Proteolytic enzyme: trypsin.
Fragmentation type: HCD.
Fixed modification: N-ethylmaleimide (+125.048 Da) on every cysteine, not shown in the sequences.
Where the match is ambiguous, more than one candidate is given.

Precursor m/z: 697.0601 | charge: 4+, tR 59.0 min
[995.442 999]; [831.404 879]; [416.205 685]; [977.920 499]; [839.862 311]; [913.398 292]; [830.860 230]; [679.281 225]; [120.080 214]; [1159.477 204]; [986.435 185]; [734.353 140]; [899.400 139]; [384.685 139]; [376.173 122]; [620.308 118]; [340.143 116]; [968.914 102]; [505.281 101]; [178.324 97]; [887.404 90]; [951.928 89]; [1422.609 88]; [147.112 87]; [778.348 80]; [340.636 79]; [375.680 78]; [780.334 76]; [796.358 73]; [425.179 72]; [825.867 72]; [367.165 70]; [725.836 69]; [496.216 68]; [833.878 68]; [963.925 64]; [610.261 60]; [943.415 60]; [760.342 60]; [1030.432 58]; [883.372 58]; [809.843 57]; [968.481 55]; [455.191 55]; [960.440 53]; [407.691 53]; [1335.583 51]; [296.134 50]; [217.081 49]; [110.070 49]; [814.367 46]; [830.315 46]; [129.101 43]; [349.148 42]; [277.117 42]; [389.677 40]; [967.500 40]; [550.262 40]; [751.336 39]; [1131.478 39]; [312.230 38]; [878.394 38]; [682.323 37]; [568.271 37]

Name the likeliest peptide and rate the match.
ASHEANSVSELTHSCFEPNN[+0.9840]QMVK
Posterior probability: 95%
Other possibilities: none

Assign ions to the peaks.
Imm-H at 110.070; Imm-F at 120.080; y1-H2O at 129.101; y1 at 147.112; internal SE at 217.081; internal FE at 277.117; b3 at 296.134; b7-H2O^2 at 340.143; b7-NH3^2 at 340.636; b7^2 at 349.148; b8-H2O^2 at 389.677; y7-NH3^2 at 407.691; y7^2 at 416.205; b4 at 425.179; internal PNN[+0.9840]Q at 455.191; b5 at 496.216; y4 at 505.281; b6 at 610.261; y5 at 620.308; b7-H2O at 679.281; b13^2 at 682.323; b14^2 at 725.836; y6 at 734.353; b8-H2O at 778.348; y12^2 at 780.334; b8 at 796.358; y13^2 at 830.860; y7 at 831.404; b15^2 at 839.862; y14-H2O^2 at 878.394; y14^2 at 887.404; b16^2 at 913.398; y8-NH3 at 943.415; y15^2 at 951.928; y8 at 960.440; b17-H2O^2 at 968.914; b17^2 at 977.920; y16-H2O^2 at 986.435; y16^2 at 995.442; y10 at 1335.583; y11 at 1422.609

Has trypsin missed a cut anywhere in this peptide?
Missed sites: 0.

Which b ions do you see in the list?
b3, b4, b5, b6, b7, b8, b13, b14, b15, b16 and b17.